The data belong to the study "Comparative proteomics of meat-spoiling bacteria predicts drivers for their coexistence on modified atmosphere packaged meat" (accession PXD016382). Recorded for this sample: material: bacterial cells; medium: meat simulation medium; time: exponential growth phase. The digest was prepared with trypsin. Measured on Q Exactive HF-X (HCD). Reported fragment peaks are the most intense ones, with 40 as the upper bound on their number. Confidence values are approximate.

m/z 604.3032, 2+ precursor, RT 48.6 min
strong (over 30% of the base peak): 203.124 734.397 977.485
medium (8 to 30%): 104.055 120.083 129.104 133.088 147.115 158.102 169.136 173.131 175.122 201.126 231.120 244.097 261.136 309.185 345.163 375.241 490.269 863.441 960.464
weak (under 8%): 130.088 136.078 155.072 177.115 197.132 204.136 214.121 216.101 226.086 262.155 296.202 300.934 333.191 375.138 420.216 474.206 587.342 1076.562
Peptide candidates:
1. MVNEMLDLSR (prob. 0.99)
Mods: none
Monoisotopic mass: 1206.5737 Da
Share of listed intensity explained: 69%
Bond coverage: 8 of 9
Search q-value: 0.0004
Precursor neutral mass: 1206.592 Da
Assignments: [(104.055, "immonium M"), (173.131, "internal LS-CO"), (175.122, "y1"), (201.126, "internal LS"), (203.124, "a2"), (214.121, "internal VN"), (216.101, "internal NE-CO"), (226.086, "internal NE-H2O"), (231.120, "b2"), (244.097, "internal NE"), (262.155, "y2"), (345.163, "b3"), (375.138, "internal NEM"), (375.241, "y3"), (474.206, "b4"), (490.269, "y4"), (734.397, "y6"), (863.441, "y7"), (960.464, "y8-NH3"), (977.485, "y8"), (1076.562, "y9")]